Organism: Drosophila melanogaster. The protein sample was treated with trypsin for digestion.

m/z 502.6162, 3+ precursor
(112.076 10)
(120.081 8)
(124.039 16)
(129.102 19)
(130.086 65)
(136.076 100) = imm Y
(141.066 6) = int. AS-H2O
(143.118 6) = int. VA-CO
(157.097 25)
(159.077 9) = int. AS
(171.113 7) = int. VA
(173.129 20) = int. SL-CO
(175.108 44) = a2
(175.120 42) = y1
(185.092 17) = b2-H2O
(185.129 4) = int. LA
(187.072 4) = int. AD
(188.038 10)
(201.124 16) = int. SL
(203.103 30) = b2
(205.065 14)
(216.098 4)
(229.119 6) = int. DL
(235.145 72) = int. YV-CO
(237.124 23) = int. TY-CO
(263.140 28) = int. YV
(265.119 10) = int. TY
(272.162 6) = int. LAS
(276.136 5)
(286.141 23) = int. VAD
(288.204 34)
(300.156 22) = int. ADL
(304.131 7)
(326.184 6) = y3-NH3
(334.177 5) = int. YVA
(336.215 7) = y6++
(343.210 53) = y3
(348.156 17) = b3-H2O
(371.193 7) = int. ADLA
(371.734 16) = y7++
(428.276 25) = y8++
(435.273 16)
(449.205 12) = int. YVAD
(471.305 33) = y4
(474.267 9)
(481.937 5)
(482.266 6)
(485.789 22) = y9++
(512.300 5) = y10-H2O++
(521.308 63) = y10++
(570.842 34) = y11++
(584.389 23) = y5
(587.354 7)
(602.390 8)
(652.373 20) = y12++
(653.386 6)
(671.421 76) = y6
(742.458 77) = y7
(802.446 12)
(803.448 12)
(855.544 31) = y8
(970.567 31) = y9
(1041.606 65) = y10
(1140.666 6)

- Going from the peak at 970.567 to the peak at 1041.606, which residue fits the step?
  Taking the difference yields 71.039, in agreement with alanine (A), residue mass 71.037.

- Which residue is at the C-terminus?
  It is arginine (R).

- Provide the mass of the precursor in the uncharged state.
  Take the m/z, subtract 1.00728, multiply what remains by 3, and you get 1504.827 Da.

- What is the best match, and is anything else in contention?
  TTYVADLASLKPAR
ID confidence: 99%
Not ruled out: -

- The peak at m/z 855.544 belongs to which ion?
  What appears at m/z 855.544 is y8, namely the last 8 residues (LASLKPAR), charge 1+.

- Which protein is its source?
  Dolichyl-diphosphooligosaccharide--protein glycosyltransferase subunit 2 (OstDelta, Q7K110), residues 337 to 350.

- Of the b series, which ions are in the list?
  b2.